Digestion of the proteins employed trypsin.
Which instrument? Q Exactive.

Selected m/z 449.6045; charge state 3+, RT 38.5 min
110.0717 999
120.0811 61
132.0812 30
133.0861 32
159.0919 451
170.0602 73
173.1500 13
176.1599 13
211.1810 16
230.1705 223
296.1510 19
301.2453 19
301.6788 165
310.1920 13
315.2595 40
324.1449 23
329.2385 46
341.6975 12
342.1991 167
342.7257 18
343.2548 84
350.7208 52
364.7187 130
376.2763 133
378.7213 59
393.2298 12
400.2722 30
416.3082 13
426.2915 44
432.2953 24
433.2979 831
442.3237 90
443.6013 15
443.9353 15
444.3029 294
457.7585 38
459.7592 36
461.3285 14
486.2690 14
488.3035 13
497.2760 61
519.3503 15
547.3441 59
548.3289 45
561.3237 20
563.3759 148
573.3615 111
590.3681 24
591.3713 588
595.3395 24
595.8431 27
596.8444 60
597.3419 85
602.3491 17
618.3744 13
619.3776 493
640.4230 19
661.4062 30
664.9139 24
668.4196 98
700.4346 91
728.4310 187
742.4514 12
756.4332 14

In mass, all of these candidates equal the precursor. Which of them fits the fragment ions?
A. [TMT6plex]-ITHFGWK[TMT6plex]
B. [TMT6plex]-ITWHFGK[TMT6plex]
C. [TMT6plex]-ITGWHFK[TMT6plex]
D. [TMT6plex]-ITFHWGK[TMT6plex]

Choose D, [TMT6plex]-ITFHWGK[TMT6plex]. Ion matches (b and y): 9 for A, 6 for B, 4 for C and 13 for D.

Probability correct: 99%
Fragment ions:
110.0717: immonium H
120.0811: immonium F
159.0919: immonium W
230.1705: whole tag
296.1510: int(HW-CO)
301.6788: y3-NH3^2+
310.1920: y3^2+
315.2595: a1
324.1449: int(HW)
343.2548: b1
364.7187: b4^2+
376.2763: y1
378.7213: y4^2+
416.3082: a2
426.2915: b2-H2O
433.2979: y2
443.6013: p-H2O^3+
443.9353: p-H2O^3+ isotope
444.3029: b2
457.7585: b5^2+
486.2690: b6^2+
563.3759: a3
573.3615: b3-H2O
591.3713: b3
602.3491: y3-NH3
619.3776: y3
700.4346: a4
728.4310: b4
756.4332: y4